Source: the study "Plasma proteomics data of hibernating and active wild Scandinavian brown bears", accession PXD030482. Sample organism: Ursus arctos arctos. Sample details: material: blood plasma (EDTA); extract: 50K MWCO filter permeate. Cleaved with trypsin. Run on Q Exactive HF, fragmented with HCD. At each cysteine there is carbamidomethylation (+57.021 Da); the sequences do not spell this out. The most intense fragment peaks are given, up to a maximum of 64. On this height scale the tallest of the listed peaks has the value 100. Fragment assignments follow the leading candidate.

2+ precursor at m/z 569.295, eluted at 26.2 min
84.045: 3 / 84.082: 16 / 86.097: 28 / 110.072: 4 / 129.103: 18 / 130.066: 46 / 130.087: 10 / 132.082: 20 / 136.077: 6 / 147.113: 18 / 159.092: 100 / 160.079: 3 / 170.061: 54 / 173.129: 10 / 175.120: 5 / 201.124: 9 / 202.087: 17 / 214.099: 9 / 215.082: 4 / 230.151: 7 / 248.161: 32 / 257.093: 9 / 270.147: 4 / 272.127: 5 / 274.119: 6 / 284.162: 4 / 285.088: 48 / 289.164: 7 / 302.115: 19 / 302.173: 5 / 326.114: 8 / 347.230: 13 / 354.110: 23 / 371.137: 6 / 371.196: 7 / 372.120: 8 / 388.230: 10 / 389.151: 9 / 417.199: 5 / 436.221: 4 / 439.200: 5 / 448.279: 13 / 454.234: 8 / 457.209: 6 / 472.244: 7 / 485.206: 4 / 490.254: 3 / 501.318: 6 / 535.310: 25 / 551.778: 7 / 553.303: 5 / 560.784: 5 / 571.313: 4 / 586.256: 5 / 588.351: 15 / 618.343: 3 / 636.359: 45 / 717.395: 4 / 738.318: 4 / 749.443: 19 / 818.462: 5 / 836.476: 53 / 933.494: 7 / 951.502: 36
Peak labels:
| m/z | ion |
|---|---|
| 147.113 | y1 +K |
| 248.161 | y2 +T |
| 347.230 | y3 +V |
| 448.279 | y4 +T |
| 535.310 | y5 +S |
| 636.359 | y6 +T |
| 749.443 | y7 +L |
| 836.476 | y8 +S |
| 951.502 | y9 +D |
| 302.115 | b2 +WD |
| 389.151 | b3 +S |
| 129.103 | y1-18 |
| 130.087 | y1-17 |
| 230.151 | y2-18 |
| 618.343 | y6-18 |
| 818.462 | y8-18 |
| 933.494 | y9-18 |
| 371.137 | b3-18 |
| 274.119 | a2 |
| 560.784 | prec-17^2 |
| 173.129 | int. SL-28 |
| 201.124 | int. SL |
| 284.162 | int. SLT-18 |
| 302.173 | int. SLT |
| 417.199 | int. DSLT |
| 84.082 | imm. K-17 |
| 86.097 | imm. L/I |
| 159.092 | imm. W |
Suggested sequence: WDSLTSTVTK, 0.99
Mods: none | Chemical formula: C50H80N12O18 | Calculated monoisotopic mass: 1136.5714 Da | Intensity explained: 57% | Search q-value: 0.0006 | Precursor neutral mass: 1136.575 Da | Specificity: one end was not made by the enzyme